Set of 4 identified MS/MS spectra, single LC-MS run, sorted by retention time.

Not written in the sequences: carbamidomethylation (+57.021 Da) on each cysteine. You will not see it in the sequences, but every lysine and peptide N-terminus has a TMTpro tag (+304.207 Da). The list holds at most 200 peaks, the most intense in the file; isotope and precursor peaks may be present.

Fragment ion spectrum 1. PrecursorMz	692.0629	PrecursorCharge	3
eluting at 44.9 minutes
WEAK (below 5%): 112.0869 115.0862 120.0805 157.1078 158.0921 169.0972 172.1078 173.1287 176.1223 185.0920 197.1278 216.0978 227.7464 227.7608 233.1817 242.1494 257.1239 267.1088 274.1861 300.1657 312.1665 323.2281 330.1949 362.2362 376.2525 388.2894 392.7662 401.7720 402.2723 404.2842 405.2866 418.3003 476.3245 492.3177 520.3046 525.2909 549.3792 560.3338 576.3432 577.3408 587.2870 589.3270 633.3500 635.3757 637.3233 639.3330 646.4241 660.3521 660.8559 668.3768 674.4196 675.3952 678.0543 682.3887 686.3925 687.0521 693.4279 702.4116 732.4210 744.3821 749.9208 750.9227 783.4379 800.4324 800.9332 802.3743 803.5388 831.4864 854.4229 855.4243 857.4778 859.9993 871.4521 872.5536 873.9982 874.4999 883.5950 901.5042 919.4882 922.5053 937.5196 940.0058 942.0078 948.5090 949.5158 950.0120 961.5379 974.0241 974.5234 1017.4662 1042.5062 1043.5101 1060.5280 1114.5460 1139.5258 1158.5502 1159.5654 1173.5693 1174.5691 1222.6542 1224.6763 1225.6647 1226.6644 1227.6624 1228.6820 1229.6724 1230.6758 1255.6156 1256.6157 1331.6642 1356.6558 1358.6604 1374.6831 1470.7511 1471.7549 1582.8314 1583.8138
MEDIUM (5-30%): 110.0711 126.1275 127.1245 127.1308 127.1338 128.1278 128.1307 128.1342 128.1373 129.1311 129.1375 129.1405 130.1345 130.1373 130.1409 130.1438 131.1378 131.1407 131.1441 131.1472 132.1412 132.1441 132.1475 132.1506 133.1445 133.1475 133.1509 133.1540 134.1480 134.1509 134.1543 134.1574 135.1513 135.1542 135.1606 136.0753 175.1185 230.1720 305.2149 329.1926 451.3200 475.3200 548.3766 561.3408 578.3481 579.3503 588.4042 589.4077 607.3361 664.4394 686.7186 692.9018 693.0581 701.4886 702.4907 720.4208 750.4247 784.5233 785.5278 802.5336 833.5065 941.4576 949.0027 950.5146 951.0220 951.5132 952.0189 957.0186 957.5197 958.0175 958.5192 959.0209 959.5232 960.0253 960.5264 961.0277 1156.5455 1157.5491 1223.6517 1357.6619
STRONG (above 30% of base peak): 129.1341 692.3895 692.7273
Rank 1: GLLLTVNTSSQNGRPGR
ID confidence: 0.99
Mods: only the fixed ones; Theoretical neutral mass: 2073.1615 Da; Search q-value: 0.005; Observed mass: 2073.167 Da
Ion assignments: 129.1341 [reporter ion] | 131.1407 [reporter ion] | 130.1345 [reporter ion] | 128.1278 [reporter ion] | 130.1438 [reporter ion] | 134.1543 [reporter ion] | 128.1373 [reporter ion] | 130.1409 [reporter ion] | 127.1308 [reporter ion] | 132.1441 [reporter ion] | 133.1509 [reporter ion] | 128.1307 [reporter ion] | 134.1480 [reporter ion] | 132.1412 [reporter ion] | 131.1472 [reporter ion] | 132.1506 [reporter ion] | 133.1445 [reporter ion] | 129.1405 [reporter ion] | 132.1475 [reporter ion] | 129.1311 [reporter ion] | 135.1542 [reporter ion] | 129.1375 [reporter ion] | 134.1509 [reporter ion] | 588.4042 [b3] | 135.1606 [reporter ion] | 131.1441 [reporter ion] | 126.1275 [reporter ion] | 127.1245 [reporter ion] | 134.1574 [reporter ion] | 130.1373 [reporter ion] | 128.1342 [reporter ion] | 133.1475 [reporter ion] | 133.1540 [reporter ion] | 175.1185 [y1] | 127.1338 [reporter ion] | 329.1926 [y3] | 135.1513 [reporter ion] | 131.1378 [reporter ion] | 701.4886 [b4] | 475.3200 [b2] | 702.4907 [b4 13C] | 305.2149 [cleaved tag] | 784.5233 [b5-H2O] | 589.4077 [b3 13C] | 1357.6619 [y13-NH3 13C] | 802.5336 [b5] | 941.4576 [y9-NH3] | 785.5278 [b5-H2O 13C] | 1156.5455 [y11-NH3] | 112.0869 [imm R-NH3] | 854.4229 [y8-NH3] | 330.1949 [y3 13C] | 1356.6558 [y13-NH3] | 1042.5062 [y10-NH3] | 803.5388 [b5 13C] | 1043.5101 [y10-NH3 13C] | 686.3925 [precursor-NH3+++] | 158.0921 [y1-NH3] | 800.9332 [y15++ 13C] | 855.4243 [y8-NH3 13C] | 312.1665 [y3-NH3] | 871.4521 [y8] | 883.5950 [b6-H2O] | 942.0078 [b16-NH3++] | 639.3330 [y6-NH3] | 476.3245 [b2 13C] | 362.2362 [b1] | 1174.5691 [y11 13C] | 1173.5693 [y11] | 525.2909 [y5-NH3] | 1358.6604 [y13-NH3 13C2] | 800.4324 [y15++] | 1255.6156 [y12-NH3] | 157.1078 [y1-H2O] | 1582.8314 [y15-NH3] | 176.1223 [y1 13C] | 587.2870 [y11++]

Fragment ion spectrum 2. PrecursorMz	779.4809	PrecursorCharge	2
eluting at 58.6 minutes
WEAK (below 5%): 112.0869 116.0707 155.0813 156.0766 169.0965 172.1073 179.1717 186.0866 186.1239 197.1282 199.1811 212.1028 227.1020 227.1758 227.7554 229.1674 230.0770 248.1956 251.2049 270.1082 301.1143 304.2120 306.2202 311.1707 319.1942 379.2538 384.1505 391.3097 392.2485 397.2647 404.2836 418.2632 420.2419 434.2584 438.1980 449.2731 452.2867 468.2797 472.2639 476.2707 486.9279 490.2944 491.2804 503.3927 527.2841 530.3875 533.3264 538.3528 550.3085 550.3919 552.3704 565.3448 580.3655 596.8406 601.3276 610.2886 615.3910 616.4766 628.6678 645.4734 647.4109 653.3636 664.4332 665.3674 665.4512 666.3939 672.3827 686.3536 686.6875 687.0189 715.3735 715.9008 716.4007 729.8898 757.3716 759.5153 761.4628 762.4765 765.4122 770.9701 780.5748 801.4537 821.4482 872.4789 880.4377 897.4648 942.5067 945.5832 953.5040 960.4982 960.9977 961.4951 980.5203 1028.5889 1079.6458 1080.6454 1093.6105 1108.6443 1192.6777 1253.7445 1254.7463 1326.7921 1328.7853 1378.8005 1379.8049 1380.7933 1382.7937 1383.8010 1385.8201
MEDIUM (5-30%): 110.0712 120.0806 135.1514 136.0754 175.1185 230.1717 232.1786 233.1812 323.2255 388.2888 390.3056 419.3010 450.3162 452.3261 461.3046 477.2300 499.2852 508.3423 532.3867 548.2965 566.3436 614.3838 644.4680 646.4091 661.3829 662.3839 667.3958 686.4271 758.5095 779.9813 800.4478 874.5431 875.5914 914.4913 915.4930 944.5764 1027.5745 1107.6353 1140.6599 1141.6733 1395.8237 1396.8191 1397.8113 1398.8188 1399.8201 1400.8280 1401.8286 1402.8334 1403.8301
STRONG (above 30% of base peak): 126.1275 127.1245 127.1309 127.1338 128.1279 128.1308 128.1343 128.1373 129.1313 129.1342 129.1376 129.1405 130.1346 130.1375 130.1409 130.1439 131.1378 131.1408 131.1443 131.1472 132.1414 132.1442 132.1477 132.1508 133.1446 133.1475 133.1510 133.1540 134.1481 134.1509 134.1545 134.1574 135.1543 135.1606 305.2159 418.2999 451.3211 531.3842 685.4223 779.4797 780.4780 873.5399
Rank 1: ILINDAYK
ID confidence: 0.99
Mods: only the fixed ones; Theoretical neutral mass: 1556.9423 Da; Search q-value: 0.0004; Observed mass: 1556.947 Da
Ion assignments: 132.1442 [reporter ion] | 134.1509 [reporter ion] | 779.4797 [precursor++] | 133.1475 [reporter ion] | 129.1405 [reporter ion] | 132.1508 [reporter ion] | 131.1408 [reporter ion] | 133.1540 [reporter ion] | 135.1543 [reporter ion] | 131.1472 [reporter ion] | 127.1338 [reporter ion] | 135.1606 [reporter ion] | 130.1375 [reporter ion] | 130.1439 [reporter ion] | 128.1373 [reporter ion] | 128.1308 [reporter ion] | 134.1574 [reporter ion] | 451.3211 [y1] | 418.2999 [b1] | 129.1342 [reporter ion] | 134.1481 [reporter ion] | 132.1477 [reporter ion] | 133.1446 [reporter ion] | 130.1409 [reporter ion] | 531.3842 [b2] | 132.1414 [reporter ion] | 126.1275 [reporter ion] | 131.1443 [reporter ion] | 127.1245 [reporter ion] | 129.1313 [reporter ion] | 129.1376 [reporter ion] | 128.1343 [reporter ion] | 130.1346 [reporter ion] | 133.1510 [reporter ion] | 134.1545 [reporter ion] | 127.1309 [reporter ion] | 128.1279 [reporter ion] | 305.2159 [cleaved tag] | 131.1378 [reporter ion] | 873.5399 [b5] | 685.4223 [y3] | 390.3056 [a1] | 135.1514 [reporter ion] | 914.4913 [y5] | 644.4680 [b3] | 614.3838 [y2] | 779.9813 [precursor++ 13C] | 136.0754 [imm Y] | 944.5764 [b6] | 1140.6599 [y7] | 1027.5745 [y6] | 758.5095 [b4] | 800.4478 [y4] | 1107.6353 [b7] | 874.5431 [b5 13C] | 532.3867 [b2 13C] | 686.4271 [y3 13C] | 1141.6733 [y7 13C] | 419.3010 [b1 13C] | 452.3261 [y1 13C] | 915.4930 [y5 13C] | 645.4734 [b3 13C] | 1079.6458 [a7] | 616.4766 [a3] | 391.3097 [a1 13C] | 1108.6443 [b7 13C] | 945.5832 [b6 13C] | 770.9701 [precursor-NH3++] | 503.3927 [a2] | 801.4537 [y4 13C] | 301.1143 [NDA internal] | 897.4648 [y5-NH3] | 615.3910 [y2 13C] | 199.1811 [LI-CO internal] | 230.0770 [ND internal] | 1080.6454 [a7 13C] | 227.1758 [LI internal] | 306.2202 [cleaved tag 13C] | 759.5153 [b4 13C]

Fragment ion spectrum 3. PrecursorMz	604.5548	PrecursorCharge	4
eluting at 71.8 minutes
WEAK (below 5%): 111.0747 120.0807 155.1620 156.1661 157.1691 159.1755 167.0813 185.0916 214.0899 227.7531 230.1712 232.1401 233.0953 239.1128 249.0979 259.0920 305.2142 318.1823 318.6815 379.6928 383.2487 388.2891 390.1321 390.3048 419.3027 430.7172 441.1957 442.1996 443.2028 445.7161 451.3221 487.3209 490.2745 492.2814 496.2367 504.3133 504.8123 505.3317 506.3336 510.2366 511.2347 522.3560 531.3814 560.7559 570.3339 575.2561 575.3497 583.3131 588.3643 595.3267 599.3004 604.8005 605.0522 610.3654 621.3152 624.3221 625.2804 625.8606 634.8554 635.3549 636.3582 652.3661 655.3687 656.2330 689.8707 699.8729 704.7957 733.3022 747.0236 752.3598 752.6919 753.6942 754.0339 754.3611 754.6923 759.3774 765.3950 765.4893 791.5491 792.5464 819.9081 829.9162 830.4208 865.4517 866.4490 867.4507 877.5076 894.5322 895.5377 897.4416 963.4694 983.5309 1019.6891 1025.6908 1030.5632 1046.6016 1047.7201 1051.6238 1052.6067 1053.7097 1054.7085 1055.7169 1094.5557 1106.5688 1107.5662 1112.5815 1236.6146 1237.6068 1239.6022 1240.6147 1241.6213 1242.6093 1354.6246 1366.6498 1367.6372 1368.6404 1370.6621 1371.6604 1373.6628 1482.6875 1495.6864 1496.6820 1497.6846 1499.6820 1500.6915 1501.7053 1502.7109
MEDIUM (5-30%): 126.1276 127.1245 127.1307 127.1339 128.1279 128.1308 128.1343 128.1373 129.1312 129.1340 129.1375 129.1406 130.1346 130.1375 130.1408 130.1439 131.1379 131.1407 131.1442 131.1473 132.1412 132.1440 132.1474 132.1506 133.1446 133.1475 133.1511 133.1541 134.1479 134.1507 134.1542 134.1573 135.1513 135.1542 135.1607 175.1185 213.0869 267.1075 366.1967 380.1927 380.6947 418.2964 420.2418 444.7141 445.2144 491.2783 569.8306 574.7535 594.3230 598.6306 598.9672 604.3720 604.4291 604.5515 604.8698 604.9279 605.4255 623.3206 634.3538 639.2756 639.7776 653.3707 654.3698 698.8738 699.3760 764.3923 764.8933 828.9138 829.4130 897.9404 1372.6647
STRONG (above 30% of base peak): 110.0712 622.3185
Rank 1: DAMHEMEEMIETKGR
ID confidence: 0.99
Mods: only the fixed ones; Theoretical neutral mass: 2414.1889 Da; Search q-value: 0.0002; Observed mass: 2414.190 Da
Ion assignments: 110.0712 [imm H] | 622.3185 [b3] | 444.7141 [b5++] | 129.1375 [reporter ion] | 491.2783 [b2] | 380.1927 [b4++] | 134.1479 [reporter ion] | 764.3923 [y10++] | 828.9138 [y11++] | 127.1307 [reporter ion] | 128.1343 [reporter ion] | 128.1308 [reporter ion] | 135.1607 [reporter ion] | 623.3206 [b3 13C] | 129.1406 [reporter ion] | 764.8933 [y10++ 13C] | 639.2756 [b8++] | 130.1408 [reporter ion] | 129.1312 [reporter ion] | 132.1412 [reporter ion] | 420.2418 [b1] | 130.1346 [reporter ion] | 133.1446 [reporter ion] | 130.1439 [reporter ion] | 131.1473 [reporter ion] | 698.8738 [y9++] | 829.4130 [y11++ 13C] | 132.1474 [reporter ion] | 128.1373 [reporter ion] | 126.1276 [reporter ion] | 131.1407 [reporter ion] | 127.1245 [reporter ion] | 128.1279 [reporter ion] | 699.3760 [y9++ 13C] | 130.1375 [reporter ion] | 594.3230 [a3] | 133.1511 [reporter ion] | 134.1542 [reporter ion] | 134.1507 [reporter ion] | 445.2144 [b5++ 13C] | 135.1513 [reporter ion] | 133.1541 [reporter ion] | 132.1440 [reporter ion] | 132.1506 [reporter ion] | 598.9672 [y12+++ 13C] | 129.1340 [reporter ion] | 175.1185 [y1] | 634.3538 [y8++] | 134.1573 [reporter ion] | 267.1075 [HE internal] | 131.1442 [reporter ion] | 639.7776 [b8++ 13C] | 380.6947 [b4++ 13C] | 131.1379 [reporter ion] | 133.1475 [reporter ion] | 135.1542 [reporter ion] | 574.7535 [b7++] | 598.6306 [y12+++] | 127.1339 [reporter ion] | 569.8306 [y7++] | 897.9404 [y12++ 13C] | 604.5515 [precursor++++] | 765.3950 [y10++ 13C2] | 390.1321 [EME internal] | 383.2487 [y4++] | 819.9081 [y11-H2O++] | 624.3221 [b3 13C2] | 897.4416 [y12++] | 111.0747 [imm H 13C] | 570.3339 [y7++ 13C] | 759.3774 [b4] | 575.2561 [b7++ 13C] | 634.8554 [y8++ 13C] | 829.9162 [y11++ 13C2] | 445.7161 [b5++ 13C2] | 604.8005 [precursor++++ 13C] | 894.5322 [y5] | 510.2366 [b6++] | 492.2814 [b2 13C] | 765.4893 [y4] | 305.2142 [cleaved tag] | 635.3549 [y8++ 13C2] | 239.1128 [HE-CO internal] | 599.3004 [y12+++ 13C2] | 259.0920 [EE internal] | 249.0979 [HE-H2O internal] | 877.5076 [y5-NH3] | 699.8729 [y9++ 13C2] | 895.5377 [y5 13C] | 830.4208 [y11++ 13C3] | 605.0522 [precursor++++ 13C2] | 232.1401 [y2] | 504.8123 [y6++ 13C] | 689.8707 [y9-H2O++] | 704.7957 [b9++] | 595.3267 [a3 13C] | 504.3133 [y6++]

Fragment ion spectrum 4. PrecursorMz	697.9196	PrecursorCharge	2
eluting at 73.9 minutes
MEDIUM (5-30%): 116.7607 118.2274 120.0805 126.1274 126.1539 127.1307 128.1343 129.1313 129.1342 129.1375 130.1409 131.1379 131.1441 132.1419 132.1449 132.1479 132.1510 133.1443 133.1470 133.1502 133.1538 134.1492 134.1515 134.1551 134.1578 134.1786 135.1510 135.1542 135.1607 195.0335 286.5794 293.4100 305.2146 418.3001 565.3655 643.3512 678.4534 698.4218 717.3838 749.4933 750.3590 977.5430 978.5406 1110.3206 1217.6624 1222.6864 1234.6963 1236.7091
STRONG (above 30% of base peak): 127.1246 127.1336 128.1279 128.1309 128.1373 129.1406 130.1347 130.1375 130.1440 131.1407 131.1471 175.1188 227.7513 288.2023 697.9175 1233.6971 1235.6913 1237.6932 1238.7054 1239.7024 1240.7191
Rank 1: IFIAAASEIR
ID confidence: 0.99
Mods: only the fixed ones; Theoretical neutral mass: 1393.8254 Da; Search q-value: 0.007; Observed mass: 1393.825 Da
Ion assignments: 697.9175 [precursor++] | 129.1406 [reporter ion] | 128.1373 [reporter ion] | 128.1309 [reporter ion] | 131.1471 [reporter ion] | 175.1188 [y1] | 288.2023 [y2] | 127.1336 [reporter ion] | 131.1407 [reporter ion] | 130.1440 [reporter ion] | 130.1347 [reporter ion] | 130.1375 [reporter ion] | 128.1279 [reporter ion] | 127.1246 [reporter ion] | 418.3001 [b1] | 130.1409 [reporter ion] | 977.5430 [y9] | 128.1343 [reporter ion] | 129.1313 [reporter ion] | 698.4218 [precursor++ 13C] | 129.1375 [reporter ion] | 133.1443 [reporter ion] | 134.1551 [reporter ion] | 978.5406 [y9 13C] | 132.1419 [reporter ion] | 129.1342 [reporter ion] | 131.1379 [reporter ion] | 133.1538 [reporter ion] | 127.1307 [reporter ion] | 565.3655 [b2] | 134.1515 [reporter ion] | 717.3838 [y7] | 134.1578 [reporter ion] | 135.1510 [reporter ion] | 133.1502 [reporter ion] | 678.4534 [b3] | 133.1470 [reporter ion] | 132.1479 [reporter ion] | 749.4933 [b4] | 132.1449 [reporter ion] | 135.1542 [reporter ion] | 135.1607 [reporter ion] | 120.0805 [imm F] | 132.1510 [reporter ion] | 134.1492 [reporter ion] | 131.1441 [reporter ion] | 305.2146 [cleaved tag] | 126.1274 [reporter ion]

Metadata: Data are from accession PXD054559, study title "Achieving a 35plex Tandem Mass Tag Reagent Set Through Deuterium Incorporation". Sampled organism(s): Homo sapiens. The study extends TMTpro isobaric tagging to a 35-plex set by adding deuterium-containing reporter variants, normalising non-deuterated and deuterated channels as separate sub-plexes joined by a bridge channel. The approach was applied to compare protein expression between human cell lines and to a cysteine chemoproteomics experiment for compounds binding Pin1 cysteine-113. Sample conditions: material: cells. Digestion: trypsin. The data were collected using HCD fragmentation.